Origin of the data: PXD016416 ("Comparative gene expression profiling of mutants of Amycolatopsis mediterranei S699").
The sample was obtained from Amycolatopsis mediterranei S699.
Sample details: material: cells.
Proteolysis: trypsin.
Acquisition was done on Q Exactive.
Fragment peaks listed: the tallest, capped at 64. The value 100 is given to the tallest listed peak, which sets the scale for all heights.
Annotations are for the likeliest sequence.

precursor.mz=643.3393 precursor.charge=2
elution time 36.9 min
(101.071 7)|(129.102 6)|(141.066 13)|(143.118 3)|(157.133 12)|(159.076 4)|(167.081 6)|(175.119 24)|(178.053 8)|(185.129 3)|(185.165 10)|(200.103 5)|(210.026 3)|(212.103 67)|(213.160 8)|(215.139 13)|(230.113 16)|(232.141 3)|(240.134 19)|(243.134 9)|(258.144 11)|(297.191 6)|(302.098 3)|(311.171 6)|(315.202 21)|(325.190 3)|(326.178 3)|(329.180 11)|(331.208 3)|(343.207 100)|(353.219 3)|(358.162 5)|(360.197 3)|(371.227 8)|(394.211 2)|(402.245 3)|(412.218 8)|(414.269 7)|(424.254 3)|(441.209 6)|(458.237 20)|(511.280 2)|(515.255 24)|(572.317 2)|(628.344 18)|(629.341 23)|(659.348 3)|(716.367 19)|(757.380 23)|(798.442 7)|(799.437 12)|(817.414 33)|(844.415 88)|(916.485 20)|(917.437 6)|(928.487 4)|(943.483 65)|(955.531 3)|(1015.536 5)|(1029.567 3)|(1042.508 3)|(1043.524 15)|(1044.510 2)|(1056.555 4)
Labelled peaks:
175.119,y1
343.207,y3
458.237,y4
515.255,y5
757.380,y7
844.415,y8
1056.555,y10
159.076,b2
230.113,b3
943.483,b10
326.178,y3-NH3
441.209,y4-NH3
141.066,b2-H2O
212.103,b3-H2O
325.190,b4-H2O
424.254,b5-H2O
511.280,b6-H2O
157.133,internal AI-CO
185.129,internal AI
185.165,internal IV-CO
213.160,internal IV
215.139,internal LE-CO
243.134,internal LE
302.098,internal EGD
Proposed sequence: GTAIVSLEGDPAR
Estimated probability: 98%
Competing matches: -
Mods: none
Calculated monoisotopic mass: 1284.6674 Da
Explained intensity: 61%
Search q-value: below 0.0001
Source protein: Aminotransferase class V (RAM_32530, A0A9R0UBF3)
Position in protein: 289-301
Organism: Amycolatopsis mediterranei
Probable second peptide in the scan: GTVLVTGGAEGLGR/2 at m/z 643.86, with y2 232.141, b3 258.144, b4 371.227, y4 402.245, y7 659.348, y8 716.367, y9 817.414, y10 916.485, y11 1029.567